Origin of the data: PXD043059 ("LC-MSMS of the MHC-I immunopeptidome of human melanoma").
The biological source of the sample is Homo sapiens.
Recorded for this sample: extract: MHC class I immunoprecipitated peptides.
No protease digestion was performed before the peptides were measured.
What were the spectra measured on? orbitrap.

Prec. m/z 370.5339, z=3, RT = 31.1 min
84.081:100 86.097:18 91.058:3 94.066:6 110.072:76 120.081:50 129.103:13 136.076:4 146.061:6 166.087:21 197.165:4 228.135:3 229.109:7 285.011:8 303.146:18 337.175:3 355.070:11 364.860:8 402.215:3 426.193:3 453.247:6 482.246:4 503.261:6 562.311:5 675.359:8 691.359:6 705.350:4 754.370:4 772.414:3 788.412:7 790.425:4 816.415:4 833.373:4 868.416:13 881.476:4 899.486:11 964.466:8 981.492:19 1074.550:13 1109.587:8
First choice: KLNNHTVHF
Estimated probability: 99%
Lower-ranked matches: n/a
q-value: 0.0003; Organism: Homo sapiens; Order not fixed by the main ion series: N4-H5
Fragment ions: imm. K-NH3 84.081; imm. L/I 86.097; imm. H 110.072; imm. F 120.081; y1 166.087; int LN 228.135; y2 303.146; precursor-NH3+++ 364.860; y3 402.215; y7-NH3++ 426.193; b4-NH3 453.247; y8-H2O++ 482.246; y4 503.261; b6-NH3 691.359; y6 754.370; b7-NH3 790.425; y7 868.416; y8-NH3 964.466; y8 981.492; precursor 1109.587